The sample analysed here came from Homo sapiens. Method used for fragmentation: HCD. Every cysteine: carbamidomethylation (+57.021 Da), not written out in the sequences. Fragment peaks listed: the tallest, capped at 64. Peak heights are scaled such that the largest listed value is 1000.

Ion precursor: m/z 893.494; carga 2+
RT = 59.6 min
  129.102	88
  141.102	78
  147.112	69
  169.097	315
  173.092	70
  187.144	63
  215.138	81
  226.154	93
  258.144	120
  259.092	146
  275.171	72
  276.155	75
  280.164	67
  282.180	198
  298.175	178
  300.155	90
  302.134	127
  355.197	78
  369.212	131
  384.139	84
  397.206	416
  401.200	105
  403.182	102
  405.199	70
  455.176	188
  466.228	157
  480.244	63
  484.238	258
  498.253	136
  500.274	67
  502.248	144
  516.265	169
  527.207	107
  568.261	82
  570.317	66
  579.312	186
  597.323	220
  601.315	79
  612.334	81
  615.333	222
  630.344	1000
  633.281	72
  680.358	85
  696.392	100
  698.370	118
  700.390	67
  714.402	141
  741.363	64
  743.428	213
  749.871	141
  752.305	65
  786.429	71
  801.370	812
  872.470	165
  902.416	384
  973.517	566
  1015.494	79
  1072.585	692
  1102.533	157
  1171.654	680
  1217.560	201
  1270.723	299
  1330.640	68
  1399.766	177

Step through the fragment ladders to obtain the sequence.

For precursor m/z 893.494 and charge 2+: neutral mass 1784.973 Da.

y ladder (C-terminus first), start = water + proton (19.018):
y1 147.112: +128.094 = K
y2 276.155: +129.043 = E
y3 405.199: +129.044 = E
y5 630.344: +225.145 = possibly K + P
y6 743.428: +113.084 = L/I
y7 872.470: +129.042 = E
y8 973.517: +101.047 = T
y9 1072.585: +99.068 = V
y10 1171.654: +99.069 = V
y11 1270.723: +99.069 = V
y12 1399.766: +129.043 = E
Last y ion to MH+: 386.21 = an unassigned stretch

b ladder as read from the N-terminus, with a proton (1.007) as the base:
b2 215.138: +214.131 = possibly L/I + T
b ion 516.265: +301.127 = an unassigned stretch
b ion 615.333: +99.068 = V
b ion 714.402: +99.069 = V

Across the two ladders, b 215.138 to the complement of y 1399.766: 172.08 = possibly A + T

What the steps support is <gap 214.131><gap 172.08>EVVVTEL<gap 225.145>EEK; they leave the rest open. I and L are not distinguished.

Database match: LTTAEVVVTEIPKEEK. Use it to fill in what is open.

Gap 214.131 -> LT (214.132)
Gap 172.08 -> TA (172.085)
Gap 225.145 -> PK (225.148)
The whole peptide comes to 1784.977 Da, against 1784.973 measured.

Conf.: near certain, 99%
Assigned peaks: 630.344 y_5, 1072.585 y_9, 1171.654 y_10, 973.517 y_8, 1270.723 y_11, 484.238 PKEE internal, 615.333 b_6, 597.323 b_6-H2O, 743.428 y_6, 298.175 b_3-H2O, 1399.766 y_12, 516.265 b_5, 872.470 y_7, 259.092 EE internal, 714.402 b_7, 498.253 b_5-H2O, 369.212 b_4-H2O, 302.134 TAE internal, 258.144 y_2-H2O, 401.200 TAEV internal, 403.182 TTAE internal, 696.392 b_7-H2O, 226.154 PK internal, 300.155 AEV internal, 129.102 y_1-H2O, 612.334 y_5-H2O, 215.138 b_2, 355.197 PKE internal, 276.155 y_2, 786.429 y_14^2, 405.199 y_3, 173.092 TA internal, 147.112 y_1, 700.390 y_12^2, 187.144 a_2